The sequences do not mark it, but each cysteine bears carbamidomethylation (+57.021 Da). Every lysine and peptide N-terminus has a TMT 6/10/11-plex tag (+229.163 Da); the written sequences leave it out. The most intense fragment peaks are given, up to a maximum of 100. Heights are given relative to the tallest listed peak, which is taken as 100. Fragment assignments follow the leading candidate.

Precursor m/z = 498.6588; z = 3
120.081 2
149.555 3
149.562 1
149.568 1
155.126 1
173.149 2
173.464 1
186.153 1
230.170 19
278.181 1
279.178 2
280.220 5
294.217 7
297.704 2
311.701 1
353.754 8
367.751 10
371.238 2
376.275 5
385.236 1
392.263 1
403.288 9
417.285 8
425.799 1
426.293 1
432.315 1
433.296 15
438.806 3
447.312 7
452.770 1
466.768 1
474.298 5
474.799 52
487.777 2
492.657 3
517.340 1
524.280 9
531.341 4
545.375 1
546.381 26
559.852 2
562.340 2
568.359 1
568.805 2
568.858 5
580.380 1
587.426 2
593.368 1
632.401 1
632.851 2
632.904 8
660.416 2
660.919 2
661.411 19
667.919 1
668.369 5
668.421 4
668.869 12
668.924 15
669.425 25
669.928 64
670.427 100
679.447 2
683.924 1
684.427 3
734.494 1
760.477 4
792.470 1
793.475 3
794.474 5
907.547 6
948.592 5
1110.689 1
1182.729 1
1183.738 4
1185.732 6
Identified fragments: y1 +K at 376.275, y2 +G at 433.296, y3 +I at 546.381, y4 +D at 661.411, y5 +V at 760.477, y6 +F at 907.547, b1 +K at 587.426, b1 2+ at 294.217, b2 +F at 734.494, b2 2+ at 367.751, b3 2+ +V at 417.285, b4 +D at 948.592, b4 2+ at 474.799, b5 2+ +I at 531.341, b6 2+ +G at 559.852, p-H2O 3+ at 492.657, imm F at 120.081, whole tag at 230.170
Putative IDs:
1. KFVDIGK (99%)
Mods: only the fixed ones
Formula: C62[13C]12H123N12[15N]3O16
Precursor error: -2.7 ppm
Explained intensity: 35%
Bond coverage: 6 of 6
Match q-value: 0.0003
Protein match: Orotidine 5'-phosphate decarboxylase (CTHT_0006880, G0RYJ1)
Precursor neutral mass: 1492.955 Da
Residues the ladder does not order: none

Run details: Sample source (organism): Thermochaetoides thermophila. Digestion was done with trypsin. MS/MS on Q Exactive Plus, fragmentation by HCD.